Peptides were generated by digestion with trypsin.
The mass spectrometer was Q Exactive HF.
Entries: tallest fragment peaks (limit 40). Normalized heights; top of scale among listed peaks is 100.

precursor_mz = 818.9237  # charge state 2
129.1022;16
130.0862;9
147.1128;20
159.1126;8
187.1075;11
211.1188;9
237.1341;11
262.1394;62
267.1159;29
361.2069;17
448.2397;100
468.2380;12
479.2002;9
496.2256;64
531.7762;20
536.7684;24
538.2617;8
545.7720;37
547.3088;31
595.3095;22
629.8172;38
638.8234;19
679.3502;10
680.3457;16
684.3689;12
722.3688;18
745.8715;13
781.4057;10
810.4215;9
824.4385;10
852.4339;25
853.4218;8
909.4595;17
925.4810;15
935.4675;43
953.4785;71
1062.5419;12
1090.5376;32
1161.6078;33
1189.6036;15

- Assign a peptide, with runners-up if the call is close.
  RSHDALTATHVSVDK
Certainty: secure

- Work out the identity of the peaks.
  129.10 y1-H2O; 130.09 y1-NH3; 147.11 y1; 159.11 internal VS-CO; 187.11 internal VS; 237.13 internal HV; 262.14 y2; 361.21 y3; 448.24 y4; 468.24 b9-H2O 2+; 479.20 b4-NH3; 496.23 b4; 536.77 b10-H2O 2+; 545.77 b10 2+; 547.31 y5; 595.31 b11 2+; 629.82 b12-H2O 2+; 638.82 b12 2+; 679.35 b13-H2O 2+; 680.35 b6; 684.37 y6; 745.87 b14 2+; 824.44 a8; 852.43 b8; 925.48 a9; 935.47 b9-H2O; 953.48 b9; 1062.54 a10; 1090.54 b10; 1161.61 a11; 1189.60 b11